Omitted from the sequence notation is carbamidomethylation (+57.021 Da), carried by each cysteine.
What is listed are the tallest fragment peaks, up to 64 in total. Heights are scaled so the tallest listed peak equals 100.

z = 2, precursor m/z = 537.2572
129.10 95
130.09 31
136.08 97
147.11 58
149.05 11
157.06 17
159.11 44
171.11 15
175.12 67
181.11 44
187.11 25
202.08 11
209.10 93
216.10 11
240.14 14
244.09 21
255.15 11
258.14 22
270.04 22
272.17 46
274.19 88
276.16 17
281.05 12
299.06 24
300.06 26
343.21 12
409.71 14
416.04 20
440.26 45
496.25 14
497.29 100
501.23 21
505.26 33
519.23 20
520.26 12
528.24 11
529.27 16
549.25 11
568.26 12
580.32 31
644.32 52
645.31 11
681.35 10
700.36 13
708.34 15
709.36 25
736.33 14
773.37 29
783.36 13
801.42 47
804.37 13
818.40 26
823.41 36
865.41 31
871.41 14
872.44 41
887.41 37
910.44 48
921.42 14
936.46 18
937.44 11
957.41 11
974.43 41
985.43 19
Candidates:
1) VSNEM(+15.99)GPAPR (99%)
Chemical formula: C43H72N14O16S | Monoisotopic mass: 1072.4971 Da | Mass error: +2.5 ppm | Matched intensity: 37% | Cleavages seen: 9 of 9 | Source protein: Lambda-crystallin-like protein (101740023, A0A8R1WNR1)
Fragment assignments: 497.29 is y5+, 175.12 is y1+, 644.32 is y6+, 910.44 is y9-CH4SO+, 272.17 is y2+, 440.26 is y4+, 159.11 is a2+, 974.43 is y9+, 887.41 is y8+, 823.41 is y8-CH4SO+, 505.26 is prec-CH4SO++, 580.32 is y6-CH4SO+, 773.37 is y7+, 709.36 is y7-CH4SO+, 187.11 is b2+, 343.21 is y3+, 957.41 is y9-NH3+, 255.15 is y2-NH3+

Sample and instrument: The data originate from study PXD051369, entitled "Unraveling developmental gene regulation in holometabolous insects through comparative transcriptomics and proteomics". The sample material stems from Bombyx mori. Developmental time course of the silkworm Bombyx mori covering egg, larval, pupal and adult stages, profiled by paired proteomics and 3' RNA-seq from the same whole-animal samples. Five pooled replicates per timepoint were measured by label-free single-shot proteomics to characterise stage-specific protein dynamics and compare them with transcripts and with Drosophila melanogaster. The enzyme used for digestion was trypsin. The mass spectrometer used was Orbitrap Exploris 480, with HCD as the fragmentation method.